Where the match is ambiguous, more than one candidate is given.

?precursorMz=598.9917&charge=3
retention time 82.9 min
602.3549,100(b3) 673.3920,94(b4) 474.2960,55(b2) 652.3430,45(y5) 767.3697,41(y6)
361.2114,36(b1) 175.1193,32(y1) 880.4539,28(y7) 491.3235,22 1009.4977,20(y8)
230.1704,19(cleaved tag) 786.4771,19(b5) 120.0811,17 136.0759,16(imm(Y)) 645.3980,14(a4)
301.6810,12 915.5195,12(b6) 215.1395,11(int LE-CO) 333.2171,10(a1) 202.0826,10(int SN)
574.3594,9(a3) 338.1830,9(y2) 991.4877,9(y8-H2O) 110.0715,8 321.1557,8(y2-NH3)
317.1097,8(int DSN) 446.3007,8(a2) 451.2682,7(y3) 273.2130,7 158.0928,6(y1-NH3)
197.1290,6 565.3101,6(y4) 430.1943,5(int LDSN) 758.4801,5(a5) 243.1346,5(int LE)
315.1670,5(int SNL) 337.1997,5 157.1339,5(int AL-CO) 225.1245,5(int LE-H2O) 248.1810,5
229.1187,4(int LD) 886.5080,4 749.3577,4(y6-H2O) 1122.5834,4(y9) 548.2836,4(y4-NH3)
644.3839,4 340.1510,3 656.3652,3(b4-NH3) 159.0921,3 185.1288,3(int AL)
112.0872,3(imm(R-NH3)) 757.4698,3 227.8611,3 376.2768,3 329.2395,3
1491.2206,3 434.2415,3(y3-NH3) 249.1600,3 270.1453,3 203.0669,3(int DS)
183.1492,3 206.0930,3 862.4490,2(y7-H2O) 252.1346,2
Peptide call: [TMT6plex]-MIQALELDSNLYR 0.99
PTMs: a TMT 6/10/11-plex tag on the N-terminus | Chemical formula: C76[13C]4H132N19[15N]O24S | Calculated monoisotopic mass: 1793.9549 Da | Intensity explained: 85% | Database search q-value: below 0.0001 | Observed mass: 1793.953 Da | Residues whose order the peaks leave open: none

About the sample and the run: This one is from Drosophila melanogaster. EdU pulse (about 10 min) or thymidine chase (30 min), formaldehyde fixation, click biotinylation, streptavidin capture; trypsin digestion, TMT10plex labelling, MudPIT LC-MS/MS on Exploris 480 (embryos) or Q Exactive HF (S2 cells), Proteome Discoverer search results. Sample conditions: extract: iPOND streptavidin pull-down of EdU-labelled nascent chromatin; multiplexed conditions: EdU pulse and thymidine chase replicates. The protease here was trypsin. The spectra were recorded with HCD fragmentation.